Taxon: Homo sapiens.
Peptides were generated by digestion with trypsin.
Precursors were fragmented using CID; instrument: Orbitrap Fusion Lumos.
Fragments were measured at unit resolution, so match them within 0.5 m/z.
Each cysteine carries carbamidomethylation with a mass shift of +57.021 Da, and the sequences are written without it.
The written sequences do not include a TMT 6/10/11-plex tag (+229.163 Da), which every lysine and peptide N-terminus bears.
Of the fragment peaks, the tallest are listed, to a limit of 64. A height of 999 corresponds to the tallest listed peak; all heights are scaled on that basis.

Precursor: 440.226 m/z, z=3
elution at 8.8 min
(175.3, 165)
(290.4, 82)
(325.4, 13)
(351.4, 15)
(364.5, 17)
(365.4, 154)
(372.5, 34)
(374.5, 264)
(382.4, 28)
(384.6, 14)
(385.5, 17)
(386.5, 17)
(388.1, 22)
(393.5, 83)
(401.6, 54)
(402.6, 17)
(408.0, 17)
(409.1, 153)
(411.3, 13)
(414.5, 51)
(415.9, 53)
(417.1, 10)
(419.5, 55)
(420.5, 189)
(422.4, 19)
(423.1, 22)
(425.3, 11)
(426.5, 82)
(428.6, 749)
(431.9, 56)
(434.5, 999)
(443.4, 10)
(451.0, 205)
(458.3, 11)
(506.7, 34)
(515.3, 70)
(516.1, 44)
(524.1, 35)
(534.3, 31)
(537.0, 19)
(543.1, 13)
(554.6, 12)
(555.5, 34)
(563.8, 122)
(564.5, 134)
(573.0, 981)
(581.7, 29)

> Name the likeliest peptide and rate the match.
RGEGRDEDR (secure, 98%)

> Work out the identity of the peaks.
175.3 y1, 290.4 y2, 419.5 y3, 534.3 y4, 374.5 y6++, 393.5 b5++, 451.0 b6++, 573.0 b8++, 365.4 y6-H2O++, 426.5 b2-NH3, 555.5 b3-NH3, 434.5 precursor-H2O+++

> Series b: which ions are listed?
b5, b6 and b8.